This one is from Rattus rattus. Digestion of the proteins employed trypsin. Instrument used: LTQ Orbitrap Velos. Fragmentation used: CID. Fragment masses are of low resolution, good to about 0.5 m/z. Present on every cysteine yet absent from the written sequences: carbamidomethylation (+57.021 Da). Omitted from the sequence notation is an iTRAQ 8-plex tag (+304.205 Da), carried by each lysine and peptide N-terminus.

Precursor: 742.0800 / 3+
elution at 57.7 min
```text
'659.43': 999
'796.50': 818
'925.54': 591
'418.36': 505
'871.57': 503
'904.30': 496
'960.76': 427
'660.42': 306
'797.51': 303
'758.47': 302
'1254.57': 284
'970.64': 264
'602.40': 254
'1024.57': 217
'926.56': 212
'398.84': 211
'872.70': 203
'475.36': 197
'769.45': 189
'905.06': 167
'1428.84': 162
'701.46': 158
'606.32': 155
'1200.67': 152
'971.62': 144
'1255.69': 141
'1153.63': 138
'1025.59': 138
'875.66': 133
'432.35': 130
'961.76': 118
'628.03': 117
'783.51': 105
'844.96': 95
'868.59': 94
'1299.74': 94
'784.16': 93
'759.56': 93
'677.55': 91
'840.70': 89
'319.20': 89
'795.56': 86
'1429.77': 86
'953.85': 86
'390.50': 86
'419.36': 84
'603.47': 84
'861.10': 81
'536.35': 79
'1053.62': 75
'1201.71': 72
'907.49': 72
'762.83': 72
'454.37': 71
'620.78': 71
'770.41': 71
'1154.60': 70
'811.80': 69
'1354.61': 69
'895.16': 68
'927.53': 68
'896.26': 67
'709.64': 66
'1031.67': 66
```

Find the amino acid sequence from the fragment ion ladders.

Precursor (3+) at m/z 742.0800: neutral mass 2223.218 Da.

y series, read from the C-terminus, beginning at water plus a proton (19.018):
y? 319.20: +300.18 = a gap consistent with H + Y, or N + W
y? 432.35: +113.15 = L/I
y? 602.40: +170.05 = a gap consistent with A + V, or G + L/I
y? 659.43: +57.03 = G
y? 796.50: +137.07 = H
y? 925.54: +129.04 = E
y? 1024.57: +99.03 = V
y? 1153.63: +129.06 = E
y? 1254.57: +100.94 = T
Spacing between the final y ion and MH+: 969.66 = an unread stretch

Start at 1.007 (a proton) and follow the b series from the N-terminus:
b1 418.36: +417.35 = L/I with the terminal +304.21
b2 475.36: +57.00 = G
b4 701.46: +226.10 = a gap consistent with E + P, or L/I + L/I
b5 758.47: +57.01 = G
b6 871.57: +113.10 = L/I
b7 970.64: +99.07 = V
b9 1200.67: +230.03 = a gap consistent with D + D, or E + T, or M + V
b10 1299.74: +99.07 = V
b11 1428.84: +129.10 = E

These steps get as far as LG{226.10}GLVTEVEHG{170.05}L{300.18}, leaving the gaps open. Each L may be isoleucine.

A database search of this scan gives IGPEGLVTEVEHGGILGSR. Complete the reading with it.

The gap of 226.10 is PE, calculated 226.095.
The gap of 170.05 is GI, calculated 170.106.
The gap of 300.18 is GSR, calculated 300.155.
Its calculated mass is 2223.217 Da, and the precursor gives 2223.218.

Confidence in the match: 0.99
Explained peaks: 319.20: y3, 398.84: y8++, 418.36: b1, 419.36: b1 M+1, 432.35: y4, 454.37: y9-H2O++, 475.36: b2, 536.35: b8++, 602.40: y6, 603.47: y6 M+1, 628.03: y12++, 659.43: y7, 660.42: y7 M+1, 677.55: y13++, 701.46: b4, 758.47: b5, 759.56: b5 M+1, 783.51: b12++, 796.50: y8, 797.51: y8 M+1, 840.70: b14++, 871.57: b6, 872.70: b6 M+1, 875.66: y17++, 895.16: y18-H2O++, 904.30: y18++, 907.49: y9-H2O, 925.54: y9, 926.56: y9 M+1, 953.85: b16++, 970.64: b7, 971.62: b7 M+1, 1024.57: y10, 1053.62: b8-H2O, 1153.63: y11, 1154.60: y11 M+1, 1200.67: b9, 1201.71: b9 M+1, 1254.57: y12, 1255.69: y12 M+1, 1299.74: b10, 1428.84: b11, 1429.77: b11 M+1